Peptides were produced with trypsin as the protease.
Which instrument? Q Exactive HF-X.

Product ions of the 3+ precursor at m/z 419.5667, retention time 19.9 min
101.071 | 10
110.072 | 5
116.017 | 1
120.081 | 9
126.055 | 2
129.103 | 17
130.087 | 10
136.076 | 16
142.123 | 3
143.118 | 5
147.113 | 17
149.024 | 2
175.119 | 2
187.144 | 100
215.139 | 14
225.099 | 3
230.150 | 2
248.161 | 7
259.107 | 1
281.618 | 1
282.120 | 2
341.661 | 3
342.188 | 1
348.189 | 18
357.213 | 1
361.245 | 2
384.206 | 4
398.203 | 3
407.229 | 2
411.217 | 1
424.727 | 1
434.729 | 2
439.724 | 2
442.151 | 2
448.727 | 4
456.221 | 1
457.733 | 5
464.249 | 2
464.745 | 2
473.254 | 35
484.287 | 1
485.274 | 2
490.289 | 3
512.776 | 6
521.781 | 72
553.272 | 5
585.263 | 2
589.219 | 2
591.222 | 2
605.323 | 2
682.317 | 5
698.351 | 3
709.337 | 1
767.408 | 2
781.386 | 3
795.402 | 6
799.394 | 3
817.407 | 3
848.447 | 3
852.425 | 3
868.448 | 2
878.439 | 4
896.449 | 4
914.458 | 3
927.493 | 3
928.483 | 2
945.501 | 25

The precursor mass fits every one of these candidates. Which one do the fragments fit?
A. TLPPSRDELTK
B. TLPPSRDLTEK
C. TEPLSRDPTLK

Final answer: A, TLPPSRDELTK.

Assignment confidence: confident, 99%
Fragment assignments:
* 129.103 = y1-H2O
* 130.087 = y1-NH3
* 147.113 = y1
* 187.144 = a2
* 215.139 = b2
* 230.150 = y2-H2O
* 248.161 = y2
* 348.189 = y9^3+
* 361.245 = y3
* 384.206 = b7^2+
* 424.727 = y7^2+
* 439.724 = b8-H2O^2+
* 448.727 = b8^2+
* 456.221 = internal PSRD
* 464.249 = y8-H2O^2+
* 464.745 = y8-NH3^2+
* 473.254 = y8^2+
* 490.289 = y4
* 512.776 = y9-H2O^2+
* 521.781 = y9^2+
* 553.272 = internal PPSRD
* 585.263 = internal PSRDE
* 682.317 = internal PPSRDE
* 698.351 = internal PSRDEL
* 767.408 = b7
* 848.447 = y7
* 868.448 = a8
* 878.439 = b8-H2O
* 896.449 = b8
* 927.493 = y8-H2O
* 928.483 = y8-NH3
* 945.501 = y8